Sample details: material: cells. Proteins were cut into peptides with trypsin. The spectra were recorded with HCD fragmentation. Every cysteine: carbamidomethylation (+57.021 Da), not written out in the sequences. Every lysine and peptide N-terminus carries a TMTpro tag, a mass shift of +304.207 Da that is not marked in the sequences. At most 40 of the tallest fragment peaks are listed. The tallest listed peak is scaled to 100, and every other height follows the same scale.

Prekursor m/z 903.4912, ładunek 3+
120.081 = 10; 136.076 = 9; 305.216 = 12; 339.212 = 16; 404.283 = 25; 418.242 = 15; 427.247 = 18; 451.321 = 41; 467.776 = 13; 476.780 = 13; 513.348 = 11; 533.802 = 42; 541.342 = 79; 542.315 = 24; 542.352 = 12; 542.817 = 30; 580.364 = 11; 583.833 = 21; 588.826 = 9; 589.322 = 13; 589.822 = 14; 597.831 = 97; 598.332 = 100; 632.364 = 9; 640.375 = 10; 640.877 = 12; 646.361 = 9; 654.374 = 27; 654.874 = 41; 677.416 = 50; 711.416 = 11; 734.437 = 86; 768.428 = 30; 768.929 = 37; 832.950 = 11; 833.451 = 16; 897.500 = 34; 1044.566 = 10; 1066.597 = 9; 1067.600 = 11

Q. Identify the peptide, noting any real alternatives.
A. VHPGGTVNQILDEFYGPEK
Estimated probability: 99%
Alternatives: -

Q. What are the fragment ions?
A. b9^2+ 13C (598.33) | b9^2+ (597.83) | y4 (734.44) | b2 (541.34) | y3 (677.42) | b8^2+ (533.80) | b10^2+ 13C (654.87) | y1 (451.32) | b12^2+ 13C (768.93) | y5 (897.50) | b12^2+ (768.43) | b10^2+ (654.37) | b1 (404.28) | b6^2+ (427.25) | y3^2+ (339.21) | b13^2+ 13C (833.45) | b6-H2O^2+ (418.24) | b9-NH3^2+ 13C (589.82) | b9-NH3^2+ (589.32) | b7^2+ (476.78) | b7-H2O^2+ (467.78) | tag ion (305.22) | a2 (513.35) | b13^2+ (832.95) | b8 13C (1067.60) | y2 (580.36) | y6 (1044.57) | immonium F (120.08) | immonium Y (136.08) | b8 (1066.60) | b9-H2O^2+ (588.83)

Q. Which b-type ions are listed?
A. b1, b2, b6, b7, b8, b9, b10, b12 and b13.

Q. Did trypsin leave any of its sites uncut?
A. Missed sites: 0.

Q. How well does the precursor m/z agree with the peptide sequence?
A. The error is +1.9 ppm relative to the theoretical m/z of 903.4895.

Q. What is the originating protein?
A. Intermembrane lipid transfer protein VPS13B (VPS13B, Q7Z7G8), residues 2923 to 2941.